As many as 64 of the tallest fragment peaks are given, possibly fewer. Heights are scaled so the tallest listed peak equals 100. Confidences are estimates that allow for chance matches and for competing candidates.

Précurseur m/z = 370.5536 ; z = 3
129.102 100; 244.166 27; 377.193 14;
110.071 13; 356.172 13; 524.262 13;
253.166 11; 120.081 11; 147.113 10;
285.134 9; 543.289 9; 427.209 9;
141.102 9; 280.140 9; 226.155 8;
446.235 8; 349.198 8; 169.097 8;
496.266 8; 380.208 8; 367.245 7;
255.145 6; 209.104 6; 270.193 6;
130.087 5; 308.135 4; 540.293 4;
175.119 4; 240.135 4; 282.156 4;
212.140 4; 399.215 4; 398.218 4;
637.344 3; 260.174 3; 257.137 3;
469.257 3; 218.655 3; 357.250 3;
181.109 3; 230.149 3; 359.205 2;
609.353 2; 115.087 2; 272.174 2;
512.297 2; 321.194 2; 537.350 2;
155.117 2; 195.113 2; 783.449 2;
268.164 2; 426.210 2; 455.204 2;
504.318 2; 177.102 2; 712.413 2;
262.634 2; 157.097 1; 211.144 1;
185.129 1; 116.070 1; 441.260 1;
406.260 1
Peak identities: 147.113 -> y1, 244.166 -> y2, 357.250 -> y3, 504.318 -> y4, 321.194 -> y5²⁺, 712.413 -> y6, 783.449 -> y7, 230.149 -> b2, 129.102 -> y1-H2O, 130.087 -> y1-NH3, 226.155 -> y2-H2O, 212.140 -> b2-H2O, 110.071 -> imm(H), 120.081 -> imm(F)
Hits:
1. TKPAAHFLPK - 99%
Chemical formula: C53H84N14O12 | Calculated monoisotopic mass: 1108.6393 Da | Share of listed intensity explained: 44% | Bond coverage: 8 of 9

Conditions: Conditions of this sample: run type: standard. Note that fragmentation was by HCD. Origin: chemical peptide synthesis.